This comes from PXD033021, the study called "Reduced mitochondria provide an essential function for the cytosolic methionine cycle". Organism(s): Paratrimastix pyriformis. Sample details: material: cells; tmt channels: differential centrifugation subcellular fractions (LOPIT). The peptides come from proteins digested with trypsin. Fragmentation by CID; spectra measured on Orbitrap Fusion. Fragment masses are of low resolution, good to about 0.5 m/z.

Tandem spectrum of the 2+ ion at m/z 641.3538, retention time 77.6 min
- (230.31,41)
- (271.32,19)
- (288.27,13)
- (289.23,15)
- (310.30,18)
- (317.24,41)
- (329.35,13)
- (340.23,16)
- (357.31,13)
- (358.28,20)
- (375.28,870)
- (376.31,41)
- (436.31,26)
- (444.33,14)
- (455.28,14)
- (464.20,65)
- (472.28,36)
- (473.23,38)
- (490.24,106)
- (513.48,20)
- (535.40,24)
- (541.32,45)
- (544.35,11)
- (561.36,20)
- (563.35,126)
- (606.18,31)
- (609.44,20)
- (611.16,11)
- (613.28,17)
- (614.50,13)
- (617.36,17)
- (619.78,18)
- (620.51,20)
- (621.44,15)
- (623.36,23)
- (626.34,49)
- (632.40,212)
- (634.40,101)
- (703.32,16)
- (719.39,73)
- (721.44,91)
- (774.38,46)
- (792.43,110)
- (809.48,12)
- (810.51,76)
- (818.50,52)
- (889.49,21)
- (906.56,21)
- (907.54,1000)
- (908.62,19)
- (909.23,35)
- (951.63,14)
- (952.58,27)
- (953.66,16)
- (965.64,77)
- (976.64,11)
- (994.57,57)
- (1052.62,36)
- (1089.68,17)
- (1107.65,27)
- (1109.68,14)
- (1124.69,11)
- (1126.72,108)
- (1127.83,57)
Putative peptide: (+229.16)-SFVASAN(+0.98)SLR
Estimated confidence: very high
Chemical formula: C53[13C]4H93N14[15N]O18
Calculated mass: 1280.6928 Da
Share of listed intensity explained: 77%
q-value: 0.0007
Neutral mass: 1280.693 Da
Stretches of unproven order: none
Fragment matches: 907.54 b7; 375.28 y3; 632.40 p-H2O++; 563.35 b3; 792.43 b6; 490.24 y4; 634.40 b4; 721.44 b5; 965.64 y9; 719.39 y7; 464.20 b2; 994.57 b8; 818.50 y8; 774.38 b6-H2O; 317.24 b1; 376.31 y3 iso1; 473.23 y4-NH3; 472.28 y4-H2O; 1107.65 b9; 436.31 a2; 535.40 a3; 889.49 b7-H2O; 358.28 y3-NH3; 908.62 b7 iso1; 288.27 y2